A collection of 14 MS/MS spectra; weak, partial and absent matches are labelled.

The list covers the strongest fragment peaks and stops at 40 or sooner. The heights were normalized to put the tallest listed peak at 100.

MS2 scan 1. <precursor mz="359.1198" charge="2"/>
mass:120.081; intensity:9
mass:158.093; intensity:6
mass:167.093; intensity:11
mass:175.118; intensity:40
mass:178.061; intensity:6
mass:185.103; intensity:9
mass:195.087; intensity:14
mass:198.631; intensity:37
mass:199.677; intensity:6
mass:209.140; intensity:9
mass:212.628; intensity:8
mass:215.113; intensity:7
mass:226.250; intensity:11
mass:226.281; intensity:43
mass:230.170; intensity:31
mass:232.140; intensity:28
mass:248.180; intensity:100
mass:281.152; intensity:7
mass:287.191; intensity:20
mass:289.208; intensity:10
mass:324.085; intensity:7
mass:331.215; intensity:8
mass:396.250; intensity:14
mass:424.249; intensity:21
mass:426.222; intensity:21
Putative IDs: unassigned

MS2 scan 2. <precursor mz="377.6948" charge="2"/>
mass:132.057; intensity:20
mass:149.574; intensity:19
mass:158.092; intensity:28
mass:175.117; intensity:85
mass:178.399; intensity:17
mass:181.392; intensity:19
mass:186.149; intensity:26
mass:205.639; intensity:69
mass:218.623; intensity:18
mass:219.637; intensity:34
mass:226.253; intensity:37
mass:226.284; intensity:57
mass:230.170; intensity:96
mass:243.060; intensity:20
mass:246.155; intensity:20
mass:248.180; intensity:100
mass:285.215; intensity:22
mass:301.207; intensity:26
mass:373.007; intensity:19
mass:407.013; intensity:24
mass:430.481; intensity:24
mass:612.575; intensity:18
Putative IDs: no reliable match

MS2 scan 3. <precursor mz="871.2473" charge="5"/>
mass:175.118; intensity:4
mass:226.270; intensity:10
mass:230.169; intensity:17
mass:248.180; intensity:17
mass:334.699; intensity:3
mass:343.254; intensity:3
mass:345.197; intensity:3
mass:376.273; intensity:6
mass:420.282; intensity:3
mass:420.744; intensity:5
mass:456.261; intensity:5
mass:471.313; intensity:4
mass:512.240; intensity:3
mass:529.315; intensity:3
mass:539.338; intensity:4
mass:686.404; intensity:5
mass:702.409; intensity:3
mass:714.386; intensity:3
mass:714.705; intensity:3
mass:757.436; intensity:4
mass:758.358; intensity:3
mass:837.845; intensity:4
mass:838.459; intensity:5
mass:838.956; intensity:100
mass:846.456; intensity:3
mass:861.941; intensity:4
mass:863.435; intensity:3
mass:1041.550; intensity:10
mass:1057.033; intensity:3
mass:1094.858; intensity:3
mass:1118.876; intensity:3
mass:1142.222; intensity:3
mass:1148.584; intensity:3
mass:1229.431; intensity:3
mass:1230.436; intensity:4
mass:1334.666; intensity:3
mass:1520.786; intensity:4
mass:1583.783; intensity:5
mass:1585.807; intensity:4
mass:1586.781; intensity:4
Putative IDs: no reliable match

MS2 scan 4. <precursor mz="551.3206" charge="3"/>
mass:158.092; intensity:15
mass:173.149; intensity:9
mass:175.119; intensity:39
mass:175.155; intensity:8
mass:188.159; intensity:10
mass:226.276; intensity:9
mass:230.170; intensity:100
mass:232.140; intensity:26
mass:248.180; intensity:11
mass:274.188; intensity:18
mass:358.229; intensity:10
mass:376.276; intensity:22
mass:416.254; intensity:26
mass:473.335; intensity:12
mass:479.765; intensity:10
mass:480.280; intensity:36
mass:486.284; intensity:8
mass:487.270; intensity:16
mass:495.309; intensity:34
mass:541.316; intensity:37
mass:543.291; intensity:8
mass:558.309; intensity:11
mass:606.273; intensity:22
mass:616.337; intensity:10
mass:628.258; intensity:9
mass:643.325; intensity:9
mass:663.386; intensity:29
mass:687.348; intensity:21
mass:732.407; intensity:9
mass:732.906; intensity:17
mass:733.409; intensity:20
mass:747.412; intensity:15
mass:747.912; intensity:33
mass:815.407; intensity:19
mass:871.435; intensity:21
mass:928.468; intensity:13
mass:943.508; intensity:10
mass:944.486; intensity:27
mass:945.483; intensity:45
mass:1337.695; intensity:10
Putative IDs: unidentified

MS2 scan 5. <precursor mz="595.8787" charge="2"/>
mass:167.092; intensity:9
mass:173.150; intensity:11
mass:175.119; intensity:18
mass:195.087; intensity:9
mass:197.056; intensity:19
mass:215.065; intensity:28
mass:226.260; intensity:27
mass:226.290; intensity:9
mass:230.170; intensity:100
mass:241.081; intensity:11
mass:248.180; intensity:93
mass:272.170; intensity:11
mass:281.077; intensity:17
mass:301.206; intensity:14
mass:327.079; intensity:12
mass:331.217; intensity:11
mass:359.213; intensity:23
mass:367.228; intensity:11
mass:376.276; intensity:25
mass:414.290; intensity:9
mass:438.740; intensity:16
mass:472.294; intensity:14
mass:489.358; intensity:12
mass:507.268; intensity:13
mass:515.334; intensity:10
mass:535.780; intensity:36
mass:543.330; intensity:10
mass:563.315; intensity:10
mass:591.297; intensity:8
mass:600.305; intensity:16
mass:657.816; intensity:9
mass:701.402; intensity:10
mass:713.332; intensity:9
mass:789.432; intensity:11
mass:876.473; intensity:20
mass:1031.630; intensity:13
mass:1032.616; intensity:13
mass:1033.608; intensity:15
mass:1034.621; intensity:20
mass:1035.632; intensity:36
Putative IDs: unidentified

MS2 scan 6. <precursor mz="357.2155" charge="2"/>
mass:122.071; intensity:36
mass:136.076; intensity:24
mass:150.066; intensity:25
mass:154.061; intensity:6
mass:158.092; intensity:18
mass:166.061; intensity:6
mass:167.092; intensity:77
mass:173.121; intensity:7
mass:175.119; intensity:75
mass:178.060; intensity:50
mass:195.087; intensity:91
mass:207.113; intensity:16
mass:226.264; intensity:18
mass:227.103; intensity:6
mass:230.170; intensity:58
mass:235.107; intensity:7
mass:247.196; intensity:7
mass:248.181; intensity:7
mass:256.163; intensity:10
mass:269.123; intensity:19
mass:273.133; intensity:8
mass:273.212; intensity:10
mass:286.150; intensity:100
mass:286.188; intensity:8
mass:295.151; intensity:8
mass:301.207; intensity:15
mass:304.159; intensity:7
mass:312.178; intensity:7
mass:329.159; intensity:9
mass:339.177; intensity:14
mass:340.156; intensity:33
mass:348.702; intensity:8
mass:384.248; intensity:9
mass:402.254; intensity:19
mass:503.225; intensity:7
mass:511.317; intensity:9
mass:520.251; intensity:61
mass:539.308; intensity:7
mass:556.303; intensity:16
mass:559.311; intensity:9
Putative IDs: no confident match

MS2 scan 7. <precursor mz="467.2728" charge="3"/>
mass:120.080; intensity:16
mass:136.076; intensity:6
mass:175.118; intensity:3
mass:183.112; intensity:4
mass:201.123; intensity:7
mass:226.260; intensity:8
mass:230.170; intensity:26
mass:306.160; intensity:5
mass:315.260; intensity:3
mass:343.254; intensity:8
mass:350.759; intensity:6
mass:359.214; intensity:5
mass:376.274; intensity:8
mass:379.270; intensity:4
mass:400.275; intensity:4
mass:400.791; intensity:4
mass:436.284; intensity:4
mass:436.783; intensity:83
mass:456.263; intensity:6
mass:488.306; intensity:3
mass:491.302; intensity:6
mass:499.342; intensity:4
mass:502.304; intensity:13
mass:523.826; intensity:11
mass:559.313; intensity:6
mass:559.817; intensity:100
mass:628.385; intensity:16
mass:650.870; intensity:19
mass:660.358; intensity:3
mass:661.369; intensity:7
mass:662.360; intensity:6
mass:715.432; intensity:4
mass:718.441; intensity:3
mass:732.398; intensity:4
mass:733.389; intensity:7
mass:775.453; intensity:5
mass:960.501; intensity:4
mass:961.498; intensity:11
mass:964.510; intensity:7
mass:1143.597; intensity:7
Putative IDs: none found

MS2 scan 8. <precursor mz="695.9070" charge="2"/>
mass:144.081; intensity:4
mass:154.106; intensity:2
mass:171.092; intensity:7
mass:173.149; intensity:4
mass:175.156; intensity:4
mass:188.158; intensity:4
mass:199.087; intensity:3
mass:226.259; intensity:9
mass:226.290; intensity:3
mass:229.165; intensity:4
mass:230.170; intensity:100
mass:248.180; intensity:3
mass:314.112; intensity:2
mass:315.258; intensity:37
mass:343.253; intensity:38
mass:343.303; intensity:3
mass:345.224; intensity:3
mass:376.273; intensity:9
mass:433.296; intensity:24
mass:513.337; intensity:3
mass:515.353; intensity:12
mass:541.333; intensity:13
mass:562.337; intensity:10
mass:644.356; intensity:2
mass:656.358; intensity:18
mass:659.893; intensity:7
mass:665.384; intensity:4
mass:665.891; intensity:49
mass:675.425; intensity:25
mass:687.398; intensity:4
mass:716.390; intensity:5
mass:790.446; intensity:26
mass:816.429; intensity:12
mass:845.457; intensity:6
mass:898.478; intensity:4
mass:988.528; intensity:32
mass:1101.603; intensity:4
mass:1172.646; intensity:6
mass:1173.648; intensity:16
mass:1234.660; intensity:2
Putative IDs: unknown

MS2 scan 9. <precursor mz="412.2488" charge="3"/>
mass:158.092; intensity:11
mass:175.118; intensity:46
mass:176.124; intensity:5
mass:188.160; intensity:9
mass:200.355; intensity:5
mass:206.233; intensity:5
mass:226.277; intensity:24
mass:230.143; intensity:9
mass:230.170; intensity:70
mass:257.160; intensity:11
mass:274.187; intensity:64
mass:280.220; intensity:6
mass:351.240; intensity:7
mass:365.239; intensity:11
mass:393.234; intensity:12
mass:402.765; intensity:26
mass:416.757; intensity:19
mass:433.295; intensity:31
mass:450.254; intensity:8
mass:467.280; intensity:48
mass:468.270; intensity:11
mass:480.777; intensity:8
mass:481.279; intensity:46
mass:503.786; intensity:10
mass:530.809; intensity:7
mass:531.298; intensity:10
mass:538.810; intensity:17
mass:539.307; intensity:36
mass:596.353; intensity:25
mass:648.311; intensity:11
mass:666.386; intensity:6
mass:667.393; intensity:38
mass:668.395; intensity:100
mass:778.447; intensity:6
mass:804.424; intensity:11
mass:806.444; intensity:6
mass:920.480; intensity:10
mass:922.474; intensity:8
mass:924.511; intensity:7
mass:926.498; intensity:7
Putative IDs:
#1 [TMT6plex]-K[TMT6plex]GGMEVR (confidence 0.85)
#2 anything else (confidence 0.15)
Elemental formula: C47[13C]8H97N13[15N]2O14S | Matched intensity: 36% | Source protein: FAST kinase domain-containing protein 3, mitochondrial (FASTKD3, Q14CZ7) | Stretches of unproven order: none
Matched peaks:
- 175.118: y1
- 274.187: y2
- 648.311: y6
- 351.240: b3²⁺
- 416.757: b4²⁺
- 481.279: b5²⁺
- 530.809: b6²⁺
- 158.092: y1-NH3
- 257.160: y2-NH3
- 230.170: intact tag

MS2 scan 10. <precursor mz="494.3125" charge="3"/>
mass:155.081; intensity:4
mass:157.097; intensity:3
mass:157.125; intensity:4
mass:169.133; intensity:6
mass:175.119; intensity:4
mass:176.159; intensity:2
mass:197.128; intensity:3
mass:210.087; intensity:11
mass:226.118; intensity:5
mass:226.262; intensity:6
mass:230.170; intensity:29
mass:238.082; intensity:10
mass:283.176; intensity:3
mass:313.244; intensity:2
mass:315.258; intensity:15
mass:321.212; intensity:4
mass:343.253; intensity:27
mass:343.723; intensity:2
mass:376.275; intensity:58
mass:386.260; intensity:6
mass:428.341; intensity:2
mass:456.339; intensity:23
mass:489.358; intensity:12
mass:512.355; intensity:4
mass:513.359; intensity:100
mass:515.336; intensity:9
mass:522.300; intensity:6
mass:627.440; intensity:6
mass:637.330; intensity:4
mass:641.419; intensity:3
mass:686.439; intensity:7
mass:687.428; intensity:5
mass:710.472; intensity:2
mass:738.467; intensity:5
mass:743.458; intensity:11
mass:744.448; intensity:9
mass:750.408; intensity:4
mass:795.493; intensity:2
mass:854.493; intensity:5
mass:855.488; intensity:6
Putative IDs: no reliable match

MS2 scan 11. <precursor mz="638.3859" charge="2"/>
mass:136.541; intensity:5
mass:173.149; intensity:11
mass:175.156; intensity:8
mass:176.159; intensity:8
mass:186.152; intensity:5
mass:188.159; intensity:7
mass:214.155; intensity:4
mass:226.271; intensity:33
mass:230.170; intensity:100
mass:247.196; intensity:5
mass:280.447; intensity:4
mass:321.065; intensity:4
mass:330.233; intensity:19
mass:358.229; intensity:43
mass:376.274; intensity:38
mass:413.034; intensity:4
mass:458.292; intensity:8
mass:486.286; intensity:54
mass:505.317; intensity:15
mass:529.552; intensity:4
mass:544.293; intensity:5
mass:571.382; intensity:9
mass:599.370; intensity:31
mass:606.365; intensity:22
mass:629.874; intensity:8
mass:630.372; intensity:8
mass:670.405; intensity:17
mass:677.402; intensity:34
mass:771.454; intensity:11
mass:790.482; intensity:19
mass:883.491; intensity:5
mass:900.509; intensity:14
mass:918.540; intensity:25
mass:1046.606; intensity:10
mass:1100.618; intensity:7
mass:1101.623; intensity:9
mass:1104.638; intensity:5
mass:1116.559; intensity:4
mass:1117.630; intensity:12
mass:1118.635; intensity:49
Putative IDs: no reliable match

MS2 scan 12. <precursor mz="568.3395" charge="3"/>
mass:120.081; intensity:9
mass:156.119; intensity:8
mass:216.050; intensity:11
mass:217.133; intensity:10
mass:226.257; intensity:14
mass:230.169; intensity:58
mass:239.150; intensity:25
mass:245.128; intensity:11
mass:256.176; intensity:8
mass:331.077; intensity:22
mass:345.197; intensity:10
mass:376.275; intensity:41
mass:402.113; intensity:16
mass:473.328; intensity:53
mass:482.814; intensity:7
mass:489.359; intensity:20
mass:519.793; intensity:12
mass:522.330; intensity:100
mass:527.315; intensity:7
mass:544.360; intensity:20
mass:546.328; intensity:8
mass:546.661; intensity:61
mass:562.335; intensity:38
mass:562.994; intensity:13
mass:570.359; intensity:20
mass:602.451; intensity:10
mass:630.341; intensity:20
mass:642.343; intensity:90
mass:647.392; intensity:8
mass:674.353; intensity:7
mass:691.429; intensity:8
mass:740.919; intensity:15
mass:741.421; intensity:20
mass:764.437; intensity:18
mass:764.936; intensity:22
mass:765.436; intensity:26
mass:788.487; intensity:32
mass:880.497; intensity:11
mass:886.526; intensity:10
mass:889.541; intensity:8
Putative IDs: unidentified

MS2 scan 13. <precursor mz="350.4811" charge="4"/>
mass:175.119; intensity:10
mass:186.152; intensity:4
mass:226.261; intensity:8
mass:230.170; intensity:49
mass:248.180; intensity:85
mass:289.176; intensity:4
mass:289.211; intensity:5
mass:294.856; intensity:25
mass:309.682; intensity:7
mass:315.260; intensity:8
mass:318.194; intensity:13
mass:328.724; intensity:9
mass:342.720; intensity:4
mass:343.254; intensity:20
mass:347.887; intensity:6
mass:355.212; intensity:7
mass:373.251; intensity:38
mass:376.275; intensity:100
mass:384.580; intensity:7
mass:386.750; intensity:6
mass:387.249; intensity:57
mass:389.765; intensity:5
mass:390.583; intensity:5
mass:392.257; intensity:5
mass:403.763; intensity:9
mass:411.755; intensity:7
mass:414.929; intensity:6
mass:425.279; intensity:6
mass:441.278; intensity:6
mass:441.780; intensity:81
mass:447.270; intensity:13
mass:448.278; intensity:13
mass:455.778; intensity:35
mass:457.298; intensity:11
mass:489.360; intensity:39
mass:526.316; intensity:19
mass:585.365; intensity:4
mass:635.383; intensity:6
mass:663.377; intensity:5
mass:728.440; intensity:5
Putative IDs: unidentified

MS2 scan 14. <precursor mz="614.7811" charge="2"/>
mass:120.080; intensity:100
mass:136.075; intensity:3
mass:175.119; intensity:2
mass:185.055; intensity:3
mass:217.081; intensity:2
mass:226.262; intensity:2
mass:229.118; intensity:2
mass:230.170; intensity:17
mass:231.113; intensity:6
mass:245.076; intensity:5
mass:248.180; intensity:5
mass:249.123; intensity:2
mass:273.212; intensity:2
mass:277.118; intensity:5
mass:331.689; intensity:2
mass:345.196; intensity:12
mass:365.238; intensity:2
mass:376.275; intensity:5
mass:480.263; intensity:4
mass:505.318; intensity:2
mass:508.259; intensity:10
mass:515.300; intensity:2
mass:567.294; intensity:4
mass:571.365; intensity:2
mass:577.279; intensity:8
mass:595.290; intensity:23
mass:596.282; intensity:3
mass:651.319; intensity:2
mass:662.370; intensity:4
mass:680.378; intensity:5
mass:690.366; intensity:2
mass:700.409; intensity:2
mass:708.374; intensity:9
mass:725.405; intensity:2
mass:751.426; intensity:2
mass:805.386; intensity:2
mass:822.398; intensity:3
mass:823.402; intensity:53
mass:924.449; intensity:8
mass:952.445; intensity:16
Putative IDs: none found

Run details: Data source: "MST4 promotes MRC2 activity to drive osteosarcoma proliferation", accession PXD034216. The origin of the sample is Homo sapiens. Enzyme used for proteolysis: trypsin. The instrument was Orbitrap Fusion, and the fragmentation method was HCD.